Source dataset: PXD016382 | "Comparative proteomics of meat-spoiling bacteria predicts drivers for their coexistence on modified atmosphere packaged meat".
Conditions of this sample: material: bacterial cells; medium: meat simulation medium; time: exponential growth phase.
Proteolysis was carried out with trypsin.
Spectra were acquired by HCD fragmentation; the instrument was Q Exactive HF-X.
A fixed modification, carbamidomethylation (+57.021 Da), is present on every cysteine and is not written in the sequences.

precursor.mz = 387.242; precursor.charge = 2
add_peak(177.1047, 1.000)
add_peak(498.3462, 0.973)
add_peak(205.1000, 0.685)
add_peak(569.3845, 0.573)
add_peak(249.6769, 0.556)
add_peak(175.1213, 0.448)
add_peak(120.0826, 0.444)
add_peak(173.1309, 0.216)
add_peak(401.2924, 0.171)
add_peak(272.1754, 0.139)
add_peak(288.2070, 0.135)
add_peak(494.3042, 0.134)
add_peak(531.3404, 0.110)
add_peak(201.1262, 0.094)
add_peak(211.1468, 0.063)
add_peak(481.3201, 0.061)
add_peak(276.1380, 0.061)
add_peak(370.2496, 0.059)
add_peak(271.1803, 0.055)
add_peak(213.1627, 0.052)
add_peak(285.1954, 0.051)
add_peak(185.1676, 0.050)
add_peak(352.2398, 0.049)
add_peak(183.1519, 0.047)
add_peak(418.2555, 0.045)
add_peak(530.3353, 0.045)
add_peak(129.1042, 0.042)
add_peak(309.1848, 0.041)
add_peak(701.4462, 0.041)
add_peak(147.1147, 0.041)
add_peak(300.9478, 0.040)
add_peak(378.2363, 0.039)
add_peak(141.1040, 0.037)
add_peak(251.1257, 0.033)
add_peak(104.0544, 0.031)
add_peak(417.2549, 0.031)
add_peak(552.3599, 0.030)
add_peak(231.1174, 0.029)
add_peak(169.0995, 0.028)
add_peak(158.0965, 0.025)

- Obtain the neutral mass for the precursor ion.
  Taking the proton mass 1.00728 off the m/z and then multiplying by 2 gives 772.469 Da.

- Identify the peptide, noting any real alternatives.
    GFAPLIR, confident

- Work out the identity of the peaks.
  120.0826 = imm F | 141.1040 = int AP-28 | 158.0965 = y1-17 | 169.0995 = int AP | 175.1213 = y1 | 177.1047 = a2 | 183.1519 = int PL-28 | 205.1000 = b2 | 211.1468 = int PL | 249.6769 = y4(2+) | 271.1803 = y2-17 | 276.1380 = b3 | 285.1954 = y5(2+) | 288.2070 = y2 | 378.2363 = prec-18(2+) | 401.2924 = y3 | 481.3201 = y4-17 | 498.3462 = y4 | 552.3599 = y5-17 | 569.3845 = y5

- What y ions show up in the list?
  y1, y2, y3, y4 and y5.

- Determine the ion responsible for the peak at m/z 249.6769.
  The signal at m/z 249.6769 is annotated y4(2+): the last 4 residues (PLIR), charge 2+.

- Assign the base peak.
  The peak at m/z 177.1047 is assigned to a2, which represents the first 2 residues (GF), charge 1+, minus CO.